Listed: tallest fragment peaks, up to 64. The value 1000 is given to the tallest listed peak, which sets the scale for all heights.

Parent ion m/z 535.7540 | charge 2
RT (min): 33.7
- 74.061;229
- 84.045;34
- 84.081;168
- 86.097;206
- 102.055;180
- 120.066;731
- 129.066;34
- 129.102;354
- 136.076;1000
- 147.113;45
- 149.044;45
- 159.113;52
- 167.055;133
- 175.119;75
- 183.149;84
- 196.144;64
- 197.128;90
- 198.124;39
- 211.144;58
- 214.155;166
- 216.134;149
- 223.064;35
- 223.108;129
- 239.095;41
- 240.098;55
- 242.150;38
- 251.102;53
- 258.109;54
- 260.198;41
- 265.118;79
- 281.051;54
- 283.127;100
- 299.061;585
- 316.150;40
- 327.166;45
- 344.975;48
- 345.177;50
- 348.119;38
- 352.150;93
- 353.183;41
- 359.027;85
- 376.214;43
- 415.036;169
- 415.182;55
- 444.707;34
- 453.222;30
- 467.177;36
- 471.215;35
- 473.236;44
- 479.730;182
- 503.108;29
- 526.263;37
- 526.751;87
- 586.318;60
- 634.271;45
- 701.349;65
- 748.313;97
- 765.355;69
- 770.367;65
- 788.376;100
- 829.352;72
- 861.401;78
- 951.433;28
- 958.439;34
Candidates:
  SKEQLN(deam)SYT | 99%
Modifications: deamidation on N6
Chemical formula: C45H71N11O19
Precursor error: +0.6 ppm
Share of listed intensity explained: 58%
Backbone bonds with an ion: 7 of 8
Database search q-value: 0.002
Protein's organism: Mus musculus
Observed mass: 1069.493 Da
Residues whose order the peaks leave open: S1-K2
Matched peaks:
136.08 → Y immonium
120.07 → y1
74.06 → T immonium
86.10 → L/I immonium
102.06 → y1-H2O
84.08 → K-NH3 immonium
214.16 → int(QL-CO)
216.13 → b2
223.11 → int(SY-CO)
283.13 → y2
788.38 → b7
352.15 → y3-H2O
526.75 → precursor-H2O^2
265.12 → y2-H2O
701.35 → b6
770.37 → b7-H2O
586.32 → b5
240.10 → int(EQ-H2O)
258.11 → int(EQ)
251.10 → int(SY)
345.18 → b3
327.17 → b3-H2O
473.24 → b4
316.15 → int(LN(deam)S)
198.12 → b2-H2O
242.15 → int(QL)
467.18 → y4-H2O
84.05 → E-H2O immonium
951.43 → b8

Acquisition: The material is from Mus musculus. Sample details: medium: heavy lysine (13C6-lysine) diet. Digest: trypsin. Instrument: Q Exactive, HCD.